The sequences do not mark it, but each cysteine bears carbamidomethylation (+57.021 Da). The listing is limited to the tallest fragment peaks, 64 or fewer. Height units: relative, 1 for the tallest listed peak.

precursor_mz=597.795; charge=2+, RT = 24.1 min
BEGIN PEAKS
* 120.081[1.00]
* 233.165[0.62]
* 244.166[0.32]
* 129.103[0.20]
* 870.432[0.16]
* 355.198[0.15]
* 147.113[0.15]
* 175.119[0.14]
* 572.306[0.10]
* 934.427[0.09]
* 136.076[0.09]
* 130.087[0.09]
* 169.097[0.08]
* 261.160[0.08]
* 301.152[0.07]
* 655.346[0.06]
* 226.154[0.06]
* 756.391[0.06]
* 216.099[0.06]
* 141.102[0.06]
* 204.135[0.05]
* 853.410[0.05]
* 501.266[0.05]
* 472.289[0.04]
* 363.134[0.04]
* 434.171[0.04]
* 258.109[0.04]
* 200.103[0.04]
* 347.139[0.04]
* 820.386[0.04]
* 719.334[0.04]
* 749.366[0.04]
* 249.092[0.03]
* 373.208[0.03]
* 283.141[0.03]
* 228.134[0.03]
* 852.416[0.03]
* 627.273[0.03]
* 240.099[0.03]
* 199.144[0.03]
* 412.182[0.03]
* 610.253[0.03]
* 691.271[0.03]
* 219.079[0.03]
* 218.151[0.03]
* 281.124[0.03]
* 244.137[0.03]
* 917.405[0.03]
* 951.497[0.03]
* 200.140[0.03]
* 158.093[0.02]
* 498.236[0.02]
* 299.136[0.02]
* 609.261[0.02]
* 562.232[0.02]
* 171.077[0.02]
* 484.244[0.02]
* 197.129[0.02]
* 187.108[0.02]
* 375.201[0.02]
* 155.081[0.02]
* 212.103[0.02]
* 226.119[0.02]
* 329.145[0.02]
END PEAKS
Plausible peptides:
  FINTM[Oxidation]AQEPK - 99%
Mods: oxidation on M5 | Chemical formula: C52H83N13O17S | Calculated mass: 1193.5751 Da | Matched intensity: 75% | Protein match: ATP synthase gamma chain (atpG, B4F0E6) | Taxon: Proteus mirabilis | Precursor neutral mass: 1193.575 Da
Fragment matches:
ion	m/z
y1	147.113
y2	244.166
y3	373.208
y4	501.266
y5	572.306
y6	719.334
y7	820.386
y8	934.427
b2	261.160
b3	375.201
y1-18	129.103
y1-17	130.087
y2-18	226.154
y3-18	355.198
y4-17	484.244
y7-64	756.391
y8-64	870.432
y8-17	917.405
a2	233.165
AQ internal	200.103
IN-28 internal	200.140
NT internal	216.099
M[Oxidation]A internal	219.079
IN internal	228.134
QE-18 internal	240.099
TM[Oxidation] internal	249.092
QE internal	258.109
AQE internal	329.145
M[Oxidation]AQ internal	347.139
NTM[Oxidation] internal	363.134
NTM[Oxidation]A internal	434.171
imm F	120.081

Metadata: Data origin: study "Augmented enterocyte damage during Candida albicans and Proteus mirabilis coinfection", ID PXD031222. The study's record names Candida albicans and Proteus mirabilis HI4320. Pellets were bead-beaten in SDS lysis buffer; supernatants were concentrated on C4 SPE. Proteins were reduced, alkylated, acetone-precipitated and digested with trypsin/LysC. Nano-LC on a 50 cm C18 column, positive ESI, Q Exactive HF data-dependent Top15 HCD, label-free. Sample conditions: strain: HI4320; medium: KBM cell culture medium; treatment: none (unconditioned medium); time: 5 h. Protease used: trypsin. Spectrometer: Q Exactive HF.